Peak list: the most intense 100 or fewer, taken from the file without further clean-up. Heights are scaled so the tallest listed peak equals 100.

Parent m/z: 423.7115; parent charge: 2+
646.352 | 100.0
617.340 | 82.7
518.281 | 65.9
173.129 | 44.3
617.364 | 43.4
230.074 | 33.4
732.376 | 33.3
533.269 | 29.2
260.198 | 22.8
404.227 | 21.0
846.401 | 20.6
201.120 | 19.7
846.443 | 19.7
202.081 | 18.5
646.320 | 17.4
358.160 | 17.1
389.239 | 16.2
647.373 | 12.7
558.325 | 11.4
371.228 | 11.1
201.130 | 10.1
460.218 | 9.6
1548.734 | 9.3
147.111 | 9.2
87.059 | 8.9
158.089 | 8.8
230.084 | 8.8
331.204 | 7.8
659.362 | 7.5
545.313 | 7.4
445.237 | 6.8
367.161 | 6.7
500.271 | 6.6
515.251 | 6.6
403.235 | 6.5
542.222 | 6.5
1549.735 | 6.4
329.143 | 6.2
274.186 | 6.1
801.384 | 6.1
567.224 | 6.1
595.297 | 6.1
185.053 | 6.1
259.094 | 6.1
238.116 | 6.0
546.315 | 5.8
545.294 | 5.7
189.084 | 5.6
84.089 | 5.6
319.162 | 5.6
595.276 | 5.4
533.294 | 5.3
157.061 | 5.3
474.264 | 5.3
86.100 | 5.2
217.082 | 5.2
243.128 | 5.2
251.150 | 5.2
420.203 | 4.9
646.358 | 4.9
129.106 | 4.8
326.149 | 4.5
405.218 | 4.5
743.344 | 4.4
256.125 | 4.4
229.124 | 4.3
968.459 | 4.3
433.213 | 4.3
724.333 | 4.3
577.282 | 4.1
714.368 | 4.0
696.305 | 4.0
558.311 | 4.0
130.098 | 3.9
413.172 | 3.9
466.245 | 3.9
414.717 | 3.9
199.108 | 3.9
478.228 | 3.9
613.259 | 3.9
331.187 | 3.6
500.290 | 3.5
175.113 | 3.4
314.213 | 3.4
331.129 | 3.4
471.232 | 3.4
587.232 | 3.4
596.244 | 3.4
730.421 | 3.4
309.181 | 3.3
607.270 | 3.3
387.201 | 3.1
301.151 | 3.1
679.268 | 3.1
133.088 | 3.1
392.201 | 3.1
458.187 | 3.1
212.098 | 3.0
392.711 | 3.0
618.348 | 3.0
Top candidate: [Carbamidomethyl]-GDVEELK
Estimated confidence: high, 85%
Modifications: carbamidomethylation on the N-terminus; Bond coverage: 6 of 6; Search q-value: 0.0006; Neutral mass: 845.408 Da; Residues the ladder does not order: none
Peaks accounted for: 147.11 y1 | 260.20 y2 | 389.24 y3 | 518.28 y4 | 617.34 y5 | 309.18 y5²⁺ | 732.38 y6 | 230.07 b2 | 329.14 b3 | 458.19 b4 | 587.23 b5 | 371.23 y3-H2O | 500.27 y4-H2O | 714.37 y6-H2O | 202.08 a2 | 301.15 a3 | 358.16 VEE internal | 618.35 y5+i

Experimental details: The sample: organism: Helicobacter pylori. The digesting enzyme was trypsin.